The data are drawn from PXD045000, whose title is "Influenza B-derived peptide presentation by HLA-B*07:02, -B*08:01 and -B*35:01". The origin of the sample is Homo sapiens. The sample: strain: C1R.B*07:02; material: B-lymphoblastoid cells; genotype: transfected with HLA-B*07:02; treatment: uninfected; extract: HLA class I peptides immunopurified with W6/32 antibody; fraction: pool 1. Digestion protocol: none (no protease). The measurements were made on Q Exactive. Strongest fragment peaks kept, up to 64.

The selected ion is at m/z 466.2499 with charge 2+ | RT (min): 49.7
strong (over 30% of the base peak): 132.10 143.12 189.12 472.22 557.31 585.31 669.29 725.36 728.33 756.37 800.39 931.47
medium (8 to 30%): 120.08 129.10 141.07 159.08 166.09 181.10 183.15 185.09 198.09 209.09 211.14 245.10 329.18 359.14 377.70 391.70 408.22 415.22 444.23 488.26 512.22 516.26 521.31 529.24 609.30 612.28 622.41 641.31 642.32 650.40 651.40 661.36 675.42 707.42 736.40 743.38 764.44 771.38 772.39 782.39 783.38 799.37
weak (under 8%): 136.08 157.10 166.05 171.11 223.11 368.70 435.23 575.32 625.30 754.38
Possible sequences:
* IPM[Oxidation]NIGTGL (prob. 99%)
Chemical formula: C40H70N10O13S
Precursor mass error: +0.9 ppm
Share of listed intensity explained: 50%
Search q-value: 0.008
Species: Homo sapiens
Precursor neutral mass: 930.485 Da
Residues the ladder does not order: I1-P2, M3-N4
Identified fragments: 132.10 = y1, 171.11 = y2-H2O, 183.15 = a2, 189.12 = y2, 211.14 = b2, 329.18 = y4-H2O, 359.14 = internal-PM[Oxidation]N, 408.22 = b4-CH4SO, 444.23 = a4, 472.22 = b4, 521.31 = b5-CH4SO, 529.24 = internal-PM[Oxidation]NIG, 557.31 = a5, 585.31 = b5, 625.30 = b6-NH3, 642.32 = b6, 725.36 = b7-H2O, 736.40 = b8-CH4SO, 743.38 = b7, 782.39 = b8-H2O, 800.39 = b8